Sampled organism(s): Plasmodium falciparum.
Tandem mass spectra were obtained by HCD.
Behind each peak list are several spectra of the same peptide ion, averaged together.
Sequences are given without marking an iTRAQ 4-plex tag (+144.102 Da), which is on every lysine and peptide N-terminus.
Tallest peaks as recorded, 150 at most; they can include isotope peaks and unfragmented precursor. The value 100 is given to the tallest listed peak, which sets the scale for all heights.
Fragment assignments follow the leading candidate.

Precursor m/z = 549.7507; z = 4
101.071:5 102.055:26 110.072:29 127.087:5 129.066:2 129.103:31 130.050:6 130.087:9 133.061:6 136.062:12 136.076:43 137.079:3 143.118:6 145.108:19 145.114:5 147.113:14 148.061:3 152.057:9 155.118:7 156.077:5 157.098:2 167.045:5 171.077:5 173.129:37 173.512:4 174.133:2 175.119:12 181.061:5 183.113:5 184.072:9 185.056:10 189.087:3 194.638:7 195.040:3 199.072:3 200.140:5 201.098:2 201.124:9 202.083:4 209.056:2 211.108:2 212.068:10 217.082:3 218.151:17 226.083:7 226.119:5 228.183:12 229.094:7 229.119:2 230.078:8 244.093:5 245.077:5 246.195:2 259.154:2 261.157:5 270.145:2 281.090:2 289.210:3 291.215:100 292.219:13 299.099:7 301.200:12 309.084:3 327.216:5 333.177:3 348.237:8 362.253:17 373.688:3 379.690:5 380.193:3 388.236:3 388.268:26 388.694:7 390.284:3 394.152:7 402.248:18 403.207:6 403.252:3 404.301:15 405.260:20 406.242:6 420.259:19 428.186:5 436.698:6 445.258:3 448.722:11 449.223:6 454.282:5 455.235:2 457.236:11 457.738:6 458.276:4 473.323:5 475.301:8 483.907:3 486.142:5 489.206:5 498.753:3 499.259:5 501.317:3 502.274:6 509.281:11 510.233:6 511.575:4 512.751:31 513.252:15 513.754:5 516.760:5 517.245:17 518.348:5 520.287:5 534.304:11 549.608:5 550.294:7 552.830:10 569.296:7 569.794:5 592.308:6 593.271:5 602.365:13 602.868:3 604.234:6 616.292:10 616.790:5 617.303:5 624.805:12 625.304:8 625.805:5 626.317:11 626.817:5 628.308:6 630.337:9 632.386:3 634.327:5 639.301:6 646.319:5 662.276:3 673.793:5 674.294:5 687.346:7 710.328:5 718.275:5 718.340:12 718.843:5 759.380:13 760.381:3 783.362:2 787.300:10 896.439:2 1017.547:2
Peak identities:
101.071,imm Q
102.055,imm E
110.072,imm H
145.108,cleaved tag
291.215,y1
292.219,y1 isotope
380.193,internal LEH
402.248,y2-H2O
403.207,b3
403.252,y2-H2O isotope
420.259,y2
448.722,b7^2+
449.223,b7^2+ isotope
512.751,b8^2+
513.252,b8^2+ isotope
513.754,b8^2+ 2nd isotope
517.245,b4
534.304,y3
569.296,b9^2+
569.794,b9^2+ isotope
626.317,b10^2+
626.817,b10^2+ isotope
630.337,b5
646.319,y4-NH3
718.340,b12-H3PO4^2+
718.843,b12-H3PO4^2+ isotope
759.380,b6
760.381,b6 isotope
896.439,b7
Plausible peptides:
* SGNNLEHQLNS[+79.9663]DENEK | very high, 99%
PTMs: phosphorylation on S11
Chemical formula: C80[13C]6H139N26[15N]2O37P
Matched intensity: 33%
Stretches of unproven order: S1-N3, S11-E13